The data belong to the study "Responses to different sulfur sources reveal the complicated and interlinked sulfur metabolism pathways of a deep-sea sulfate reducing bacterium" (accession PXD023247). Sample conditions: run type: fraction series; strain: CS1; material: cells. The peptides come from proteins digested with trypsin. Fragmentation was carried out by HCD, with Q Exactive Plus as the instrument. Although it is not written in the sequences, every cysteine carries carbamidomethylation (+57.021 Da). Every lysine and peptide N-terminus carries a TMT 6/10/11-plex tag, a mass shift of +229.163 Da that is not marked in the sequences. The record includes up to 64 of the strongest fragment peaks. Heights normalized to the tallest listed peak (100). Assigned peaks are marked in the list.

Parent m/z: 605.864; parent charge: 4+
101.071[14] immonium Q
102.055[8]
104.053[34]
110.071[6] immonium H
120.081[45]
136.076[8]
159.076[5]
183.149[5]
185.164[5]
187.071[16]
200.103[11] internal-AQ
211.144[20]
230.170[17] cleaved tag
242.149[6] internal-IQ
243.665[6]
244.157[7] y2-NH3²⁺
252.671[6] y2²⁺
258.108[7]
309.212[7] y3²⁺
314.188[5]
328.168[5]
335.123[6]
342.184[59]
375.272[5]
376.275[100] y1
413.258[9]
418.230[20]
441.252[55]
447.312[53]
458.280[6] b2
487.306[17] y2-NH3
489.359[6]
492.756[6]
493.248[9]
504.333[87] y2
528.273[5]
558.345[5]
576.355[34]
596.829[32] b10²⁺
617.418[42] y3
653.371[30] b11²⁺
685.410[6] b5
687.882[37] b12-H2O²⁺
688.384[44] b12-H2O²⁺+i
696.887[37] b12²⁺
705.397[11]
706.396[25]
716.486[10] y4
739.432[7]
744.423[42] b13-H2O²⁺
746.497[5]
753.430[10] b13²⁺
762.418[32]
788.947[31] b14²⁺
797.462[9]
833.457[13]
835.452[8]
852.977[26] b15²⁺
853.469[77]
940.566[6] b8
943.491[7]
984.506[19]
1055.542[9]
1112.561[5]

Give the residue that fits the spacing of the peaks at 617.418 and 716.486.
The step is 99.068; valine (V) has residue mass 99.068 and matches it.

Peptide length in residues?
Residues: 19.

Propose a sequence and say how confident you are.
DIAGVLAAHDISIAQVIQK
Conf.: 0.99
Also possible: n/a
Looks chimeric with: DLFTFMAGEEAK, charge 3, m/z 606.32; its peaks: 447.312 y2; 576.355 y3; 705.397 y4; 706.396 b4; 762.418 y5; 833.457 y6; 853.469 b5; 984.506 b6; 1055.542 b7; 1112.561 b8